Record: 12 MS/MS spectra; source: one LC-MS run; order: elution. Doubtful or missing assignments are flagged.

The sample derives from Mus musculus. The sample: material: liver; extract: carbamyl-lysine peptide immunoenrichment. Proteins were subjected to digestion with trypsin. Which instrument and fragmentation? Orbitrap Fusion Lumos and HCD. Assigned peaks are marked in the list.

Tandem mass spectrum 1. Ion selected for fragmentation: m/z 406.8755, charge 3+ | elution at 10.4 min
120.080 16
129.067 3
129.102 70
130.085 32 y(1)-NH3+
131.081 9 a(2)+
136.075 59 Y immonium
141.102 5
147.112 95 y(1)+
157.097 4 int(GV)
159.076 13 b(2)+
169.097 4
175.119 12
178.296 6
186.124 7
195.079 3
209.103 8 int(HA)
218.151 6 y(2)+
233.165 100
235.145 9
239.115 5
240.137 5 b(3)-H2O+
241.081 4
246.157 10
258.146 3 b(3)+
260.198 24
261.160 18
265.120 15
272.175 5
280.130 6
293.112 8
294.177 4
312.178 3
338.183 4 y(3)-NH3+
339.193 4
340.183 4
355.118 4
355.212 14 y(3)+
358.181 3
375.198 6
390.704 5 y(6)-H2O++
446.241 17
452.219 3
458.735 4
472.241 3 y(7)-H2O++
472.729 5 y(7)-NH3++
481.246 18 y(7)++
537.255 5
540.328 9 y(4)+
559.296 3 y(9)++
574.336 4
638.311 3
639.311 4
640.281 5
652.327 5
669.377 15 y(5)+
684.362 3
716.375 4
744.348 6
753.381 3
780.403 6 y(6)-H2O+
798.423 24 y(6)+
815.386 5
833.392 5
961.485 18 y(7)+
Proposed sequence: TGVYEEK[+57.0215]HAK (confidence 75%)
Neutral mass: 1217.605 Da

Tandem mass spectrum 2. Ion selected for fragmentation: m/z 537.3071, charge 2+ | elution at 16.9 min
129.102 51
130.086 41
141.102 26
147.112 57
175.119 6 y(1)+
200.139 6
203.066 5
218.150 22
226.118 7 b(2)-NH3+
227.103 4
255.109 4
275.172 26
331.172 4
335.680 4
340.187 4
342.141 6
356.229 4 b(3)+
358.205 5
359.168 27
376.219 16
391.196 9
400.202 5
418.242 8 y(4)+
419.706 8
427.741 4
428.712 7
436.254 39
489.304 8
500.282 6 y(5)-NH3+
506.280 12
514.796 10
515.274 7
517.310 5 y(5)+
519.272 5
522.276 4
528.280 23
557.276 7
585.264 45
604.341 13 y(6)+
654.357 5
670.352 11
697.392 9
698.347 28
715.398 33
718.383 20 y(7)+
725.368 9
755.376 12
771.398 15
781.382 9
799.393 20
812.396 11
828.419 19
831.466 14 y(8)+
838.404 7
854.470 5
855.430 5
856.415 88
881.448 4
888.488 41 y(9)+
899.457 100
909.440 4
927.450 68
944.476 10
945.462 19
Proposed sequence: K[+57.0215]GLNSVATAR (confidence 40%)
Neutral mass: 1072.600 Da

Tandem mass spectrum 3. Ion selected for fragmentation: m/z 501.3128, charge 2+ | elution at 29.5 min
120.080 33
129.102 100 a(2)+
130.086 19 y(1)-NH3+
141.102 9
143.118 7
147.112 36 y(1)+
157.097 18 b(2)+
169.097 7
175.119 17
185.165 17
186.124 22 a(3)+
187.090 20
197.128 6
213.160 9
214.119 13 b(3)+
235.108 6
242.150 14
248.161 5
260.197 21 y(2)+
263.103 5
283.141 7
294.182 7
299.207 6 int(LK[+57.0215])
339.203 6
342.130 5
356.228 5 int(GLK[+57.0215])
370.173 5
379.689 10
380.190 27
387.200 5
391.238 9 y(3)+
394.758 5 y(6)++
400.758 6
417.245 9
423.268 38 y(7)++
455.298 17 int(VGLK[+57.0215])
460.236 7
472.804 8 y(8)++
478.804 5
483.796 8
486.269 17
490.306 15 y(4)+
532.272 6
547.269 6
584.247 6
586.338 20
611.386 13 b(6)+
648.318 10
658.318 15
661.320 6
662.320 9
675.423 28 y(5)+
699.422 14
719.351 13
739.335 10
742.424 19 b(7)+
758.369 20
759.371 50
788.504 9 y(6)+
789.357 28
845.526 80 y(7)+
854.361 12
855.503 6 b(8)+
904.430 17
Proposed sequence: GVGLK[+57.0215]VMIK (confidence 75%)
Neutral mass: 1000.611 Da

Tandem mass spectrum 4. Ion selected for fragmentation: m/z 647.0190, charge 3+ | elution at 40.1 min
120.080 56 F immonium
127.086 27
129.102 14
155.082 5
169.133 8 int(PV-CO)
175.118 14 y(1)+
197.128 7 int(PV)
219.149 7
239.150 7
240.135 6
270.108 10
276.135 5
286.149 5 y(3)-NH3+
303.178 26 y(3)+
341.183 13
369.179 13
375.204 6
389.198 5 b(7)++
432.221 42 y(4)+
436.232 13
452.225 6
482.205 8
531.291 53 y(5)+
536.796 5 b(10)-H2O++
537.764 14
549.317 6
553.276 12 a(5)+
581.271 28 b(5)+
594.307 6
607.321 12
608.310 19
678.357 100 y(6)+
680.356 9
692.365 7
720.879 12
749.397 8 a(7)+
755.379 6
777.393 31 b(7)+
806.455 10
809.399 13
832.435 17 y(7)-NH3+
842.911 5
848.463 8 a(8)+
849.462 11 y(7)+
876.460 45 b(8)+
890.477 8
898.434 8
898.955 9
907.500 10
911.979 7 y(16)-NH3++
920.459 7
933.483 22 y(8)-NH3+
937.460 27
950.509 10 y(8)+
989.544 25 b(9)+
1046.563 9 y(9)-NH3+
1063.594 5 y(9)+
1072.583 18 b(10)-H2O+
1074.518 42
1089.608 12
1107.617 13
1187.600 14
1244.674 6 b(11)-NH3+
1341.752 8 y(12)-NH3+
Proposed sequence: VSQEHPVVLTK[+43.0058]FVEGAR (confidence 90%)
Cleavages seen: 10 of 16 | Protein match: Carbamoyl-phosphate synthase [ammonia], mitochondrial (Cps1, Q8C196) | Position in protein: 1158-1174 | Neutral mass: 1938.035 Da

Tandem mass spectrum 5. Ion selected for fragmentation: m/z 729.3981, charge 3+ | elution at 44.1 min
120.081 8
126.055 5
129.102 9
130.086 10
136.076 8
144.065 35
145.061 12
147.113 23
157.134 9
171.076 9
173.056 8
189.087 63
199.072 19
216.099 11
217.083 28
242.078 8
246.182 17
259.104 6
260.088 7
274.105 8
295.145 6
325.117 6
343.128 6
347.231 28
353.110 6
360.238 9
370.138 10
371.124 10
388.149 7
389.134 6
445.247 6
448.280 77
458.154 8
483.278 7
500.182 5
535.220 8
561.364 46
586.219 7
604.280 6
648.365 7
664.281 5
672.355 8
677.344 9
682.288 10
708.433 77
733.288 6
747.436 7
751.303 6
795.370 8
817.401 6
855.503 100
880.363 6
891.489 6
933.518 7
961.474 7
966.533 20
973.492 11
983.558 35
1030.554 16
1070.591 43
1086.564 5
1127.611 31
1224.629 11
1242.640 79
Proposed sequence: unassigned
Neutral mass: 2185.172 Da

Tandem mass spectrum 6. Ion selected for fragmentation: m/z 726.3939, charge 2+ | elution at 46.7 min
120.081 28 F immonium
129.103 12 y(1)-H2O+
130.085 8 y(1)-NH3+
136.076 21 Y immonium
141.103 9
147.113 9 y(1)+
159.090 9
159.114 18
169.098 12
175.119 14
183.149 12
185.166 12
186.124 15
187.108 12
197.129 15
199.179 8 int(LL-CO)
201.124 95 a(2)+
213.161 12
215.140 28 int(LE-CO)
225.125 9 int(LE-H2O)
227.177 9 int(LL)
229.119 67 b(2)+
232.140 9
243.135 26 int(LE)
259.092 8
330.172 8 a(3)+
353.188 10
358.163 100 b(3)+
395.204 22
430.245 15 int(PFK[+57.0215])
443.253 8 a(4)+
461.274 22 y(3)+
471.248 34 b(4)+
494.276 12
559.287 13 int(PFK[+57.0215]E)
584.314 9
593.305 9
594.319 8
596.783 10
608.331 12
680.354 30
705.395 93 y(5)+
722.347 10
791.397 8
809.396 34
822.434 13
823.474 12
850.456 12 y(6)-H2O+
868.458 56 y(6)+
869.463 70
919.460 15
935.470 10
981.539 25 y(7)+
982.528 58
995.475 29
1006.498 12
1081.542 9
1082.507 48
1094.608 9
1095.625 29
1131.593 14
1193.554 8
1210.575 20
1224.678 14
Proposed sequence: DLELLYPFK[+57.0215]EK (confidence 70%)
Neutral mass: 1450.773 Da

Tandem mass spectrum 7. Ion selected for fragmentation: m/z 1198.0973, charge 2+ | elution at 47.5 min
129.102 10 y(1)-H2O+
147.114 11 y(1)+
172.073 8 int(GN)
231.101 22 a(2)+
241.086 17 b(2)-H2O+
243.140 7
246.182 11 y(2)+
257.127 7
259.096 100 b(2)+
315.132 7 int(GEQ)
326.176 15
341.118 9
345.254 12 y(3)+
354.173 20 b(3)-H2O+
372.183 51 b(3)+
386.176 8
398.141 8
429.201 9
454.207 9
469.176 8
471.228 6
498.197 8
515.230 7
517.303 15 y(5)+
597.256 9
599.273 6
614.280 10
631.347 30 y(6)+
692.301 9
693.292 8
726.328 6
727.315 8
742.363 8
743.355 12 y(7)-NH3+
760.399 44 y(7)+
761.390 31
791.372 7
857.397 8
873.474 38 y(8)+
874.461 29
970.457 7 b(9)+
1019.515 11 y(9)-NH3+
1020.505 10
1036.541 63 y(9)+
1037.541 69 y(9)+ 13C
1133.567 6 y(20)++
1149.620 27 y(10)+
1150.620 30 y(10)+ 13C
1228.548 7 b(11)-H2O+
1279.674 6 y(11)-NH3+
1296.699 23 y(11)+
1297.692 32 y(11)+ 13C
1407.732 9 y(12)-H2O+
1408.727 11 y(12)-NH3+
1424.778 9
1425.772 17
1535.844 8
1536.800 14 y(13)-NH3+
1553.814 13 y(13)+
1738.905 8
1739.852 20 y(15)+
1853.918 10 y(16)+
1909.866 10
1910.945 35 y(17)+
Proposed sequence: EEIIGNGEQQ[+0.9840]FIYIENGDVVK (confidence 30%); else EEIIGNGEQ[+0.9840]QFIYIENGDVVK (confidence 20%); else EEIIGN[+0.9840]GEQQFIYIENGDVVK (confidence 20%); else EEIIGNGEQQFIYIENGDVVK with an M+1 precursor (confidence 15%)
Protein match: Endoribonuclease LACTB2 (Lactb2, Q99KR3) | Position in protein: 111-131 | Neutral mass: 2394.180 Da

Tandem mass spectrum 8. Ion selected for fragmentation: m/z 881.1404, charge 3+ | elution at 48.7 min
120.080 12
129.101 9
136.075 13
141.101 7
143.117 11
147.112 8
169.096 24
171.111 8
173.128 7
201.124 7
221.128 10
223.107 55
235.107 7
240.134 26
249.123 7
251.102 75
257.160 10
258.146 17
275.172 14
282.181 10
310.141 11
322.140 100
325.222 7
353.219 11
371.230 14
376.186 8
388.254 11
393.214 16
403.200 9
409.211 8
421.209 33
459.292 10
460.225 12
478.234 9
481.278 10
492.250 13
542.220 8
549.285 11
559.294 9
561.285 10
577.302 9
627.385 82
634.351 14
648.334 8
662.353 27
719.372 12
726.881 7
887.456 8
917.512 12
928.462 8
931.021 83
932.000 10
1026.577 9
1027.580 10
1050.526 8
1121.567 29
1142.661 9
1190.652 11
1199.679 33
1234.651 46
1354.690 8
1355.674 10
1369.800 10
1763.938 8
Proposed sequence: unassigned
Neutral mass: 2640.399 Da

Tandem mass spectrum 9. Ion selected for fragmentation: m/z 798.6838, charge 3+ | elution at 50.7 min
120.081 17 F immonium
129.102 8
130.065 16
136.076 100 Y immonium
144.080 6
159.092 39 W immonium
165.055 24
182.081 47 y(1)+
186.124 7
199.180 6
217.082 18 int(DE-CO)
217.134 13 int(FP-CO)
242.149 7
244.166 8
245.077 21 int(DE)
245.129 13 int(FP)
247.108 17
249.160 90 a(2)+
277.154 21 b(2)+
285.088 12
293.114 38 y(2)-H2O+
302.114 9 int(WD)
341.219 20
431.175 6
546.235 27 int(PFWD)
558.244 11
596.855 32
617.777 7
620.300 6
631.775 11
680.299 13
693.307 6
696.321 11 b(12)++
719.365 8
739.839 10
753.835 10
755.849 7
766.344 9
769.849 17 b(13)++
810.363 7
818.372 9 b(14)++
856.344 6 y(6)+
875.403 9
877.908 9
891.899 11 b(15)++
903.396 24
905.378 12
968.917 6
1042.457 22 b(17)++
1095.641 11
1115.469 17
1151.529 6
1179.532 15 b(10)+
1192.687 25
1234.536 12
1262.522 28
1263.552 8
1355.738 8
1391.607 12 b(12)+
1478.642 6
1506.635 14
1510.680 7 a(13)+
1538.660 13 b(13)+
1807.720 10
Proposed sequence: YISGSSFK[+57.0215]DHPDFPFWDEY (confidence 30%)
Neutral mass: 2393.030 Da

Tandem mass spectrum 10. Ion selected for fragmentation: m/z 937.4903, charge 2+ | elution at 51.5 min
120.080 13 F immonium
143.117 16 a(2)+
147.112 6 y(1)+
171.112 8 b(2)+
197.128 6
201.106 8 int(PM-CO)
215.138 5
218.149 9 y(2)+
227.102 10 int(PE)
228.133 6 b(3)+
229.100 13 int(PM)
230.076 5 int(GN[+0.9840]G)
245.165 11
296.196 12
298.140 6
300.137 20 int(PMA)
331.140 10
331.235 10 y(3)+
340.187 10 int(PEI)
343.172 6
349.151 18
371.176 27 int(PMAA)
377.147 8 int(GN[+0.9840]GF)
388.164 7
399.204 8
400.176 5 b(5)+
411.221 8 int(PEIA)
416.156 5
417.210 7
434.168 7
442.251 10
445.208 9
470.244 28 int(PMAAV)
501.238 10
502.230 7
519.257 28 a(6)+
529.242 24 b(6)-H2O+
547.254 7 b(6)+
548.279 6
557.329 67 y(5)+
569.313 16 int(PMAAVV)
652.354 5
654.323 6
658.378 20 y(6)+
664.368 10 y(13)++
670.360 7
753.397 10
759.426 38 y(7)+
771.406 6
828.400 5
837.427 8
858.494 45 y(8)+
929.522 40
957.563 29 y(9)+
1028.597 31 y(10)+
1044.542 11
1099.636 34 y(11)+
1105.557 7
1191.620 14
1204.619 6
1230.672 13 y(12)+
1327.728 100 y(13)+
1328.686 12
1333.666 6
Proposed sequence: GIGN[+0.9840]GFPMAAVVTTPEIAK (confidence 95%)
Cleavages seen: 15 of 18 | Protein match: Alanine--glyoxylate aminotransferase 2, mitochondrial (Agxt2, Q3UEG6) | Position in protein: 350-368 | Neutral mass: 1872.966 Da

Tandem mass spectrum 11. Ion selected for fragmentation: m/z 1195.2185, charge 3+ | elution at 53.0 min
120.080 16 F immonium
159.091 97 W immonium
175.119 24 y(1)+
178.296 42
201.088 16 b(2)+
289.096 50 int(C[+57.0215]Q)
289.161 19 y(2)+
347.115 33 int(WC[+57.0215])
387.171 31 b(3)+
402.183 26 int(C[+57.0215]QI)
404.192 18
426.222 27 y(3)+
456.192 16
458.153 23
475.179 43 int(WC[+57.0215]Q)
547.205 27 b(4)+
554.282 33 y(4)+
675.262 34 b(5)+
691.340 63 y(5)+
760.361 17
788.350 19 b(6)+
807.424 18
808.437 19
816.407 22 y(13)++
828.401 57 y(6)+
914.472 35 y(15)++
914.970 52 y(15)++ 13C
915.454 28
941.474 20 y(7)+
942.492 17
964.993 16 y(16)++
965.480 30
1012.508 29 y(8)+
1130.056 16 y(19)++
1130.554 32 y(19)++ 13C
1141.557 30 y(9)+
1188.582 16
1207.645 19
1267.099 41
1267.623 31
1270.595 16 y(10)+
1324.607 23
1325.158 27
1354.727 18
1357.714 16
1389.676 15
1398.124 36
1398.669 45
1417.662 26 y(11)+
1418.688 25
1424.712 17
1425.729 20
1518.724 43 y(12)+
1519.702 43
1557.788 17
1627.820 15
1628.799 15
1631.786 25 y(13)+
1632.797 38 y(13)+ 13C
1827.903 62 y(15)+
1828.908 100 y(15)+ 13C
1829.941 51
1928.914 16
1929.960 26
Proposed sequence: AEWC[+57.0215]QIFDGTDAC[+57.0215]VTPVLTFEEALHHQHNR with an M+2 precursor (confidence 99%)
Cleavages seen: 21 of 29 | Protein match: Alpha-methylacyl-CoA racemase (Amacr, O09174) | Position in protein: 280-309 | Neutral mass: 3582.634 Da (M+2 peak)

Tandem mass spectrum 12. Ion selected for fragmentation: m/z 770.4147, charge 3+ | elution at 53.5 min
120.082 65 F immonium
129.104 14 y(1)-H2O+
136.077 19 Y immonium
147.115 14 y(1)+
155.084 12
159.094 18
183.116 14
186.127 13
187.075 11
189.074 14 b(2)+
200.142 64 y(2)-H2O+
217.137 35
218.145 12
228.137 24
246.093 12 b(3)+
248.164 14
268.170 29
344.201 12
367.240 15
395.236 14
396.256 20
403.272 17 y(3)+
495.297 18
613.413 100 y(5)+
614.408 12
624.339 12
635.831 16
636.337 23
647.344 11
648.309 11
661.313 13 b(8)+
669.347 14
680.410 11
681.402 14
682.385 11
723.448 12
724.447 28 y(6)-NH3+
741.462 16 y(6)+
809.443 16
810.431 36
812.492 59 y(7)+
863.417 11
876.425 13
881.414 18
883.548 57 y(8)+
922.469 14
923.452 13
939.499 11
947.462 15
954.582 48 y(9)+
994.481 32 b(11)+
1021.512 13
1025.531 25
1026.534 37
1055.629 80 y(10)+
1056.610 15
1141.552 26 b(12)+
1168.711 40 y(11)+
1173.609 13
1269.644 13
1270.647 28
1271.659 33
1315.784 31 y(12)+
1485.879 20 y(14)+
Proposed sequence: MGGSSGALYGLFLTAAAQPLK[+57.0215]AK (confidence 75%)
Neutral mass: 2308.222 Da